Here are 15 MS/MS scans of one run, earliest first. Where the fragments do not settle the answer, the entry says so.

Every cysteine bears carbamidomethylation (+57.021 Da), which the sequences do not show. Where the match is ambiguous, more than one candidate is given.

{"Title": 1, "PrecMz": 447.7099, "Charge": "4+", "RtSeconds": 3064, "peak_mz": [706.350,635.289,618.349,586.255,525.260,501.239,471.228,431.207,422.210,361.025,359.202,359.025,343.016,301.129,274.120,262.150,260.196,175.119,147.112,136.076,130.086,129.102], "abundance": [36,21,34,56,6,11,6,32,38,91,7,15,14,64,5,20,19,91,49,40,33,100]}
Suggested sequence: ARQDDAEASHAEFPSR isolated at M+1 - 99%
Calculated monoisotopic mass: 1785.8030 Da; Source protein: Recombinase-related protein (PP_1118, Q88NT6); Precursor neutral mass: 1786.810 Da (M+1 peak)
Peak identities:
175.119 y1
262.150 y2
359.202 y3
706.350 y6
422.210 y7^2
501.239 y9^2
471.228 b4
586.255 b5

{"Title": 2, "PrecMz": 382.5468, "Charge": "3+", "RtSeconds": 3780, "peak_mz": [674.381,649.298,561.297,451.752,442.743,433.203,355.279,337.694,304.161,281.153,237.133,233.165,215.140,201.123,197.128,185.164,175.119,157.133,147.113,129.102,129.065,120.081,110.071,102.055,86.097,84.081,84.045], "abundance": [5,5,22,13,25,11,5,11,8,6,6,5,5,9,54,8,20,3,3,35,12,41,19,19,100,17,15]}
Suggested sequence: EIEVIKEER isolated at M+1 - 99%
Calculated monoisotopic mass: 1143.6136 Da; Source protein: Processin peptidase (PP_5112, Q88CR8); Precursor neutral mass: 1144.619 Da (M+1 peak)
Peak identities:
175.119 y1
304.161 y2
433.203 y3
561.297 y4
281.153 y4^2
674.381 y5
337.694 y5^2
451.752 y7^2
442.743 y7-H2O^2
102.055 a1
215.140 a2
84.045 imm. E-H2O
84.081 imm. K-NH3
86.097 imm. L/I

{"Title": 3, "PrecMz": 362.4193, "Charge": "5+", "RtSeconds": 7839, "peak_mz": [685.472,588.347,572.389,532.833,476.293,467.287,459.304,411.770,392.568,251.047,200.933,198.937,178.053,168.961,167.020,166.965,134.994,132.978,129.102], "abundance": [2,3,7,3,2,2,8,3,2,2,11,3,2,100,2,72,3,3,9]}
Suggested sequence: VKVTGEQLEHLLGVRK isolated at M+2 - 45%; else VKVASEQLEHLLGVRK isolated at M+2 - 45%
Precursor neutral mass: 1807.060 Da (M+2 peak)
Peak identities for the first candidate:
459.304 y4
572.389 y5
685.472 y6
411.770 y7^2
476.293 y8^2
532.833 y9^2
129.102 y1-H2O
467.287 y8-H2O^2
588.347 y10-NH3^2

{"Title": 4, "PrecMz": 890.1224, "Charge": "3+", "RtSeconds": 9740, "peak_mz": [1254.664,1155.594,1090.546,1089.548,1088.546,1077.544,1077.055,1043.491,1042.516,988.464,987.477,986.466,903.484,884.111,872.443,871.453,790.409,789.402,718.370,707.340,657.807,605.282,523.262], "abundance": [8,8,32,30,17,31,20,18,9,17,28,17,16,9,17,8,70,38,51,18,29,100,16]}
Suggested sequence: CLAERGELGEAQVVLDAVKTDEHK isolated at M+1 - 60%
Precursor neutral mass: 2667.345 Da (M+1 peak)
Peak identities:
1042.516 y9
1155.594 y10
1254.664 y11
986.466 b9
657.807 b12^2
707.340 b13^2
884.111 precursor-NH3^3
987.477 b9+i

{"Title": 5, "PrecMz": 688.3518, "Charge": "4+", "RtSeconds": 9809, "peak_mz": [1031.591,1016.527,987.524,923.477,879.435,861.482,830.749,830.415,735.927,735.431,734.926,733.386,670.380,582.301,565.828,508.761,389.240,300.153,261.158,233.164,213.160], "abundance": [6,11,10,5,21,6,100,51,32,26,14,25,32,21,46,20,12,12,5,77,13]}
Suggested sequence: LFGDEDVKINCAAADVGIKDGLATTR isolated at M+1 - 65%; else LFGDEDVKINCAAADVGLKDGLATTR isolated at M+1 - 25%
Precursor neutral mass: 2749.378 Da (M+1 peak)
Peak identities for the first candidate:
733.386 y7
861.482 y8
1031.591 y10
565.828 y11^2
923.477 y18^2
987.524 y19^2
830.415 y24^3
879.435 y25^3
261.158 b2
233.164 a2
830.749 y24^3+i

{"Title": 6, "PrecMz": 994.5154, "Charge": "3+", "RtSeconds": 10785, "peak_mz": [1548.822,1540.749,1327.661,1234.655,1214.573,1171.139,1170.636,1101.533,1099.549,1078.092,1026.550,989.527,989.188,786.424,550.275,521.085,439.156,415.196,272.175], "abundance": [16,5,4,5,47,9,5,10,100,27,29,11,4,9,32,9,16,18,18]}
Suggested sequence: WLDVGAQVKPGDTLATLDPTDQQNQLR isolated at M+2 - 60%
Precursor neutral mass: 2980.524 Da (M+2 peak)
Peak identities:
786.424 y6
1099.549 y9
550.275 y9^2
1214.573 y10
1327.661 y11
415.196 b3
989.527 b19^2
272.175 a2

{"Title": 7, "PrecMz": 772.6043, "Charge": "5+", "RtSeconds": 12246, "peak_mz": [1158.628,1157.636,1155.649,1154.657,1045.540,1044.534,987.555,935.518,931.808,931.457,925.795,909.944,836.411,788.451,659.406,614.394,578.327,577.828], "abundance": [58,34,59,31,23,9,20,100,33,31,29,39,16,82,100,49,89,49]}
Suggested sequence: LKNNDGSSDEIKVDGVFIAIGHTPNTSLFEGQLTLK isolated at M+1 - 55%
Precursor neutral mass: 3857.985 Da (M+1 peak)
Peak identities:
659.406 y6
788.451 y7
935.518 y8
836.411 b16^2
909.944 b17^2

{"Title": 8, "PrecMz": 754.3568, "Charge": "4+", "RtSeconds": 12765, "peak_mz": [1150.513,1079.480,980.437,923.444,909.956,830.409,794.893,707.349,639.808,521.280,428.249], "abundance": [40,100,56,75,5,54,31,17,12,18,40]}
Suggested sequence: TRPMRIEEFAVEEAWWGSEADGFAAR isolated at M+3 - 60%
Precursor neutral mass: 3013.398 Da (M+3 peak)
Peak identities:
521.280 y5
707.349 y7
980.437 y10
794.893 b13^2
830.409 b14^2
923.444 b15^2

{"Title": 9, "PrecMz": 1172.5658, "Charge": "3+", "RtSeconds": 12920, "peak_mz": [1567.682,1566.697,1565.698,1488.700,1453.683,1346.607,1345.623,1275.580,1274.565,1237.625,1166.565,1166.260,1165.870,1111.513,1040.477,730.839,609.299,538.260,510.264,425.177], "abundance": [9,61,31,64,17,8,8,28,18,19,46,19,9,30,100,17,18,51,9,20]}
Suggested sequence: ATDHIAGMHAMIQTLIDKGYAYAPGNGDVYYR isolated at M+3 - 75%; else ATDHIAGMHAMIQ(deam)TLIDKGYAYAPGNGDVYYR isolated at M+2 - 10%
Source protein: Cysteine--tRNA ligase (cysS, Q88IU4); Precursor neutral mass: 3514.676 Da (M+3 peak)
Peak identities for the first candidate:
1040.477 y9
1111.513 y10
1274.565 y11
1345.623 y12
1565.698 y14
425.177 b4
538.260 b5
609.299 b6
730.839 b14-H2O^2
510.264 a5
1566.697 y14+i

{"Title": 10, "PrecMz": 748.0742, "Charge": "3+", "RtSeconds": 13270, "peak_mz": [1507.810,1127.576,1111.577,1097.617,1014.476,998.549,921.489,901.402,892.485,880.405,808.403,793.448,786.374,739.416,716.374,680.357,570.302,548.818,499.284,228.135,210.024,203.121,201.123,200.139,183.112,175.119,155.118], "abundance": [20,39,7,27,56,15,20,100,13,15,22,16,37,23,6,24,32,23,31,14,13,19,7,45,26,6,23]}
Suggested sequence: QVLQQHPLAVLIDTDTFFR isolated at M+1 - 90%
Calculated monoisotopic mass: 2240.1954 Da; Source protein: Uncharacterized protein (PP_4978, Q88D50); Precursor neutral mass: 2241.201 Da (M+1 peak)
Peak identities:
175.119 y1
570.302 y4
786.374 y6
901.402 y7
1014.476 y8
1127.576 y9
1507.810 y13
228.135 b2
716.374 b6-H2O
998.549 b9-NH3
499.284 b9-H2O^2
1097.617 b10-NH3
548.818 b10-H2O^2
200.139 a2

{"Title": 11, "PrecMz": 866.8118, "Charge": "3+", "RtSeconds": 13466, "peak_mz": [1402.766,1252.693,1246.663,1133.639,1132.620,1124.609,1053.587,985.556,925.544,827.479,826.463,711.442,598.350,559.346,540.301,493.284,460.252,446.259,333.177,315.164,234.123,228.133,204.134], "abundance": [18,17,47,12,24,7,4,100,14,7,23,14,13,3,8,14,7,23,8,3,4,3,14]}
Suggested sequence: KNEILLDVQAAGVNFPDTLIIEGK isolated at M+1 - 99%
Calculated monoisotopic mass: 2596.4112 Da; Source protein: Alcohol dehydrogenase, zinc-containing (PP_5210, Q88CH1); Precursor neutral mass: 2597.414 Da (M+1 peak)
Peak identities:
204.134 y2
333.177 y3
446.259 y4
559.346 y5
985.556 y9
493.284 y9^2
1132.620 y10
1246.663 y11
1402.766 y13
598.350 b5
711.442 b6
826.463 b7
925.544 b8
1053.587 b9
1124.609 b10
1252.693 b12
315.164 y3-H2O
228.133 int VQ
540.301 int PDTLI

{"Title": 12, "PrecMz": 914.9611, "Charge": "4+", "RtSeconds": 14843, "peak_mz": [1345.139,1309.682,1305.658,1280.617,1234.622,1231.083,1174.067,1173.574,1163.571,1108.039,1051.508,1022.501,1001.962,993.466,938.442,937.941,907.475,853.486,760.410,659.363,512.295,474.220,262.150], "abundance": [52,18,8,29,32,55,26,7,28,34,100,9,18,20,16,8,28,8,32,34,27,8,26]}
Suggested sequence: ILGPISASNIEVDMIVQNVAHDNTTDFTFTVHR isolated at M+2 - 90%
Calculated monoisotopic mass: 3653.8148 Da; Source protein: Aspartate kinase (PP_4473, Q88EI9); Precursor neutral mass: 3655.815 Da (M+2 peak)
Peak identities:
512.295 y4
659.363 y5
760.410 y6
907.475 y7
1022.501 y8
937.941 y16^2
1001.962 y17^2
1051.508 y18^2
1108.039 y19^2
1173.574 y20^2
1231.083 y21^2
1280.617 y22^2
1345.139 y23^2
853.486 b9
1309.682 b13
993.466 y17-NH3^2
938.442 y16^2+i
1174.067 y20^2+i

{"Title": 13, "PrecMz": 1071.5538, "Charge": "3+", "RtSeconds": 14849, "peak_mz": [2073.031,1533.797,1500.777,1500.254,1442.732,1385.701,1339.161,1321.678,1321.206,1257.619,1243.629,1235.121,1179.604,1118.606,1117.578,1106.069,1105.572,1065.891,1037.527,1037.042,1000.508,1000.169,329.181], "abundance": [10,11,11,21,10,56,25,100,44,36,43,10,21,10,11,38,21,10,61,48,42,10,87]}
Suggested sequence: TLNIEGVQFHPESILTEQGHELFANFLK isolated at M+1 - 40%; else TLNIEGVQFHPESILTEQ(deam)GHELFANFLK - 5%; else TLNIEGVQFHPESILTEQGHELFAN(deam)FLK - 5%
Precursor neutral mass: 3211.640 Da (M+1 peak)
Peak identities for the first candidate:
1118.606 y9
1533.797 y13
1037.042 y18^2
1105.572 y19^2
1385.701 y24^2
329.181 b3
1106.069 y19^2+i

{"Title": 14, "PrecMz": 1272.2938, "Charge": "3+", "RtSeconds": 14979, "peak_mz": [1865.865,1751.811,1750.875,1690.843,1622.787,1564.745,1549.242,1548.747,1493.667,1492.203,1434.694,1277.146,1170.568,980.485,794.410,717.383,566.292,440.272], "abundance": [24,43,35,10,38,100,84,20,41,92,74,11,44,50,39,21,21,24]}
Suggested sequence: VVIEEFLDGEEASFIVMVDGHNVLPMATSQDHKR isolated at M+2 - 60%
Precursor neutral mass: 3813.860 Da (M+2 peak)
Peak identities:
440.272 y3
1170.568 y10
1690.843 y15
1277.146 y23^2
1434.694 y26^2
1492.203 y27^2
1548.747 y28^2
717.383 b6
1549.242 y28^2+i

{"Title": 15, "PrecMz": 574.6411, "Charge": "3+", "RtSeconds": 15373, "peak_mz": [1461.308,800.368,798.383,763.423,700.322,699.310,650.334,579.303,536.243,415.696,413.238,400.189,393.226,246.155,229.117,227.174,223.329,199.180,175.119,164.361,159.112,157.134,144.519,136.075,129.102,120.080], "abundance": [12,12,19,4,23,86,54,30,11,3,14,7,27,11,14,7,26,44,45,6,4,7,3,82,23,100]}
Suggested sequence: IIADLPGDYLAWFAR isolated at M+1 - 35%; else LIADLPGDYLAWFAR isolated at M+1 - 30%; else ILADLPGDYLAWFAR isolated at M+1 - 30%
Precursor neutral mass: 1720.901 Da (M+1 peak)
Peak identities for the first candidate:
175.119 y1
246.155 y2
393.226 y3
579.303 y4
650.334 y5
763.423 y6
227.174 b2
413.238 b4
199.180 a2
229.117 int DL
120.080 imm. F
136.075 imm. Y

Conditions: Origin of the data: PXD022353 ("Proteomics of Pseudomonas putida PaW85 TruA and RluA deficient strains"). The analysed material came from Pseudomonas putida KT2440. Experimental condition: strain: PaW85 (KT2440 isogenic); material: whole cells; genotype: wild type; medium: M9 glucose + casamino acids; time: mid-log phase. Proteins were cut into peptides with trypsin. For these measurements the instrument was LTQ Orbitrap XL.